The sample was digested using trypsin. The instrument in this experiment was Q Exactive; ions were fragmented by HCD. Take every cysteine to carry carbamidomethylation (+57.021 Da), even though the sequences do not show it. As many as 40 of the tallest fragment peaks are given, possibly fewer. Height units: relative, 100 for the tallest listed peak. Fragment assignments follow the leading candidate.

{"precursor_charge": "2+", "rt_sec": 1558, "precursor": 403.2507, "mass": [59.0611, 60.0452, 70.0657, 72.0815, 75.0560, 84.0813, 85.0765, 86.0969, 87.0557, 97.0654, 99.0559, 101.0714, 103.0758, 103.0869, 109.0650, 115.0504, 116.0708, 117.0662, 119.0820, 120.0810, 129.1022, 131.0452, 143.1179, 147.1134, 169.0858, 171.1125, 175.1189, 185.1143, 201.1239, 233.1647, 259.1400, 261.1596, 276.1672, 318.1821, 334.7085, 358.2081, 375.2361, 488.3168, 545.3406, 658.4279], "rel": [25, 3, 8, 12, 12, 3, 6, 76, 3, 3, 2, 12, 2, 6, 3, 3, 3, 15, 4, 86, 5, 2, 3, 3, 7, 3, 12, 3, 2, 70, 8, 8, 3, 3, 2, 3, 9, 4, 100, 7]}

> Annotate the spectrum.
175.1189 is y1 +R, 276.1672 is y2 +T, 375.2361 is y3 +V, 488.3168 is y4 +I, 545.3406 is y5 +G, 658.4279 is y6 +I, 261.1596 is b2 +FI, 318.1821 is b3 +G, 259.1400 is y2-17, 358.2081 is y3-17, 233.1647 is a2, 143.1179 is internal IG-28, 171.1125 is internal IG, 201.1239 is internal VT, 72.0815 is imm. V, 86.0969 is imm. L/I, 120.0810 is imm. F

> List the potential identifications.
{"FIGIVTR": "99%"}

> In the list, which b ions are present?
b2 and b3.

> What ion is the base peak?
Peak m/z 545.3406 -> y5: the last 5 residues (GIVTR), charge 1+.

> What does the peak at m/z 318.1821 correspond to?
The peak at m/z 318.1821 is assigned to b3, which represents the first 3 residues (FIG), charge 1+.